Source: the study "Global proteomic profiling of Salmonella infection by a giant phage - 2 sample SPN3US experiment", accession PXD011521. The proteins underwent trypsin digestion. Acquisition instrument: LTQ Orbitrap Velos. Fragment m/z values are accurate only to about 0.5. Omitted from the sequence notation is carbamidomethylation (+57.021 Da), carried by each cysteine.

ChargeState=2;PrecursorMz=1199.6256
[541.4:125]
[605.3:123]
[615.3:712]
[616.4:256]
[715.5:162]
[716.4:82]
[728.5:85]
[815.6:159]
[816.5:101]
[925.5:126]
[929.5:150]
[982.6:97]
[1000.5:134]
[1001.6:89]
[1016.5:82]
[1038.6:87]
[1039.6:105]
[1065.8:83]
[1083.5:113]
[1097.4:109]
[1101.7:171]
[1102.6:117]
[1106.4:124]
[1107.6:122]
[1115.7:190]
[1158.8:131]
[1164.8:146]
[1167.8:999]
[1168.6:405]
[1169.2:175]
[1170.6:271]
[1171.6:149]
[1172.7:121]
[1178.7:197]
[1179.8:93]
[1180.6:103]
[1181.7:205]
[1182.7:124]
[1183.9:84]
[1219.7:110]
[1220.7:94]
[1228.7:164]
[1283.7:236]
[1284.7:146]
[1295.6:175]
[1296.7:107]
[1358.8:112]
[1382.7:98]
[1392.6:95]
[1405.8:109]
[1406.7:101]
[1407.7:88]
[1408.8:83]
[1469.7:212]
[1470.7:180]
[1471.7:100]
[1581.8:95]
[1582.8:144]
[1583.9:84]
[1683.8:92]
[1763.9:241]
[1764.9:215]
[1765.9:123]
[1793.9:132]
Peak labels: 605.3 y(5); 982.6 y(8) +YVD; 1083.5 y(9) +T; 1170.6 y(10) +S; 1283.7 y(11) +I; 1382.7 y(12) +V; 1469.7 y(13) +S; 1582.8 y(14) +I; 1683.8 y(15) +T; 715.5 b(7); 929.5 b(9) +TI; 1016.5 b(10) +S; 1115.7 b(11) +V; 1228.7 b(12) +I; 1793.9 b(17); 716.4 b(7) isotope; 1171.6 y(10) isotope; 1284.7 y(11) isotope; 1470.7 y(13) isotope; 1583.9 y(14) isotope
Candidate: KGETLADTISVISTYVDAIVM[+15.9949]R
Conf.: 90%
Modified residues: oxidation on M21
Chemical formula: C104H176N26O36S
Monoisotopic mass: 2397.2461 Da
Precursor mass error: -4.0 ppm
Cleavages seen: 9 of 21
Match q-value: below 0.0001
Residues the ladder does not order: K1-D7, Y15-D17, A18-R22